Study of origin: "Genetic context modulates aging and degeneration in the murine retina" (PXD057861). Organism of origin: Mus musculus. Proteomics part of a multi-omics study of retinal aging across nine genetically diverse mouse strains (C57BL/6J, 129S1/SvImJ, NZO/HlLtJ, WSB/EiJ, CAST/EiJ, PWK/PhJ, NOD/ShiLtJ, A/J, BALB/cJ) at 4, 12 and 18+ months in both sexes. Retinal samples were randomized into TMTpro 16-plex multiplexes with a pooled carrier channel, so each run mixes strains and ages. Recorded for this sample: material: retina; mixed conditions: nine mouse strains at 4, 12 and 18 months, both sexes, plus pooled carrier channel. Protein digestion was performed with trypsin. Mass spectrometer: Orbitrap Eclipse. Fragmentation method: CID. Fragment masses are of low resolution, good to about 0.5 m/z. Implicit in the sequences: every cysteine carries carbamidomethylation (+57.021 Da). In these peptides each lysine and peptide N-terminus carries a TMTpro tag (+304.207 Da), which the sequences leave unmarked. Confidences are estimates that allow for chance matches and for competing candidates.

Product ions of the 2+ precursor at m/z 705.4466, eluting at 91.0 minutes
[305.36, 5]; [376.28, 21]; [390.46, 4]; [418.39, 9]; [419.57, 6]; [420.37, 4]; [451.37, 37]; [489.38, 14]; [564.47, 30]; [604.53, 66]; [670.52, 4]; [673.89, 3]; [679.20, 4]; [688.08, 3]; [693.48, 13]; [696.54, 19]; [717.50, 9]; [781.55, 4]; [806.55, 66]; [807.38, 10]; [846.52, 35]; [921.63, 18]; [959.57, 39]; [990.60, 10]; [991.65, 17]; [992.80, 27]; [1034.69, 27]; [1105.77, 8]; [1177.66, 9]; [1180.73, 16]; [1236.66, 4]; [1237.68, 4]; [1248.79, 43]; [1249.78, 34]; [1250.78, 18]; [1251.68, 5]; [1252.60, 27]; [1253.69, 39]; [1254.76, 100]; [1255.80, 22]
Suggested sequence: ALDLELK - weak; or AIDLEIK - weak
Mass alone cannot separate the I and L versions.
Ion assignments, assuming the first:
[305.36, 5] [?]; [376.28, 21] [b1]; [390.46, 4] [?]; [418.39, 9] [?]; [419.57, 6] [?]; [420.37, 4] [?]; [451.37, 37] [y1]; [489.38, 14] [b2]; [564.47, 30] [y2]; [604.53, 66] [b3]; [670.52, 4] [?]; [673.89, 3] [?]; [679.20, 4] [?]; [688.08, 3] [?]; [693.48, 13] [y3]; [696.54, 19] [precursor-H2O 2+]; [717.50, 9] [b4]; [781.55, 4] [?]; [806.55, 66] [y4]; [807.38, 10] [y4 iso1]; [846.52, 35] [b5]; [921.63, 18] [y5]; [959.57, 39] [b6]; [990.60, 10] [?]; [991.65, 17] [?]; [992.80, 27] [?]; [1034.69, 27] [y6]; [1105.77, 8] [?]; [1177.66, 9] [?]; [1180.73, 16] [?]; [1236.66, 4] [?]; [1237.68, 4] [?]; [1248.79, 43] [?]; [1249.78, 34] [?]; [1250.78, 18] [?]; [1251.68, 5] [?]; [1252.60, 27] [?]; [1253.69, 39] [?]; [1254.76, 100] [?]; [1255.80, 22] [?]